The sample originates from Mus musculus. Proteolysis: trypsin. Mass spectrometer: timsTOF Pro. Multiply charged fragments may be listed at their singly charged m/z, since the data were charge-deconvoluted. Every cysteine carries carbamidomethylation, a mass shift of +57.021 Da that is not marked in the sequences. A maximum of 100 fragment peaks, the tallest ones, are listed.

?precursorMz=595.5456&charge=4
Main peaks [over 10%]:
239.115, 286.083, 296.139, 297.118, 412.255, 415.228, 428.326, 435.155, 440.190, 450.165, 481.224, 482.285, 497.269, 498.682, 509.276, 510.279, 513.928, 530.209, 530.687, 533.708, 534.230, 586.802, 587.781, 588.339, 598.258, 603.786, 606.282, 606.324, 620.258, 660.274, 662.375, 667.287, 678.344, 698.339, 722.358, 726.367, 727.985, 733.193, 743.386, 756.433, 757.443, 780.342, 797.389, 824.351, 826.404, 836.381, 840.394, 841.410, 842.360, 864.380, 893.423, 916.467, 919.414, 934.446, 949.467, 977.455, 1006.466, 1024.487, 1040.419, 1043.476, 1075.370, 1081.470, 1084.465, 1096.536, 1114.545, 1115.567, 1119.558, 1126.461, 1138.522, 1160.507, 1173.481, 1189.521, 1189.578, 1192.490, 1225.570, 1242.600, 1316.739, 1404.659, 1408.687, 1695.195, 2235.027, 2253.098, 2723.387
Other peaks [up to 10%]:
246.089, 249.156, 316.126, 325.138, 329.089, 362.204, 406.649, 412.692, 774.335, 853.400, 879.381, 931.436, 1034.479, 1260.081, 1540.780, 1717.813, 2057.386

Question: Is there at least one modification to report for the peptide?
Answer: Nope.

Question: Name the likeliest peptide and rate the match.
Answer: KPFHTDNPSIQGQWHPFTNK - 99%

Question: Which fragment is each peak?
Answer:
* 606.324 = y5
* 1225.570 = y10-NH3
* 726.367 = b6
* 743.386 = y6
* 1006.466 = b9-H2O
* 1242.600 = y10
* 1119.558 = b10-H2O
* 510.279 = b4
* 840.394 = b7
* 598.258 = PFHTD internal
* 513.928 = y13+++
* 509.276 = y4
* 1096.536 = y9-H2O
* 482.285 = a4
* 678.344 = y11++
* 1114.545 = y9
* 1024.487 = b9
* 362.204 = y3

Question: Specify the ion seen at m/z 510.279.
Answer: Ion b4 is the peak at m/z 510.279: the first 4 residues (KPFH), charge 1+.

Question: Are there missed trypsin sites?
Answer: No.

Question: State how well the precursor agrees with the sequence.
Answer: The error is -1.0 ppm, given a calculated m/z of 595.5462.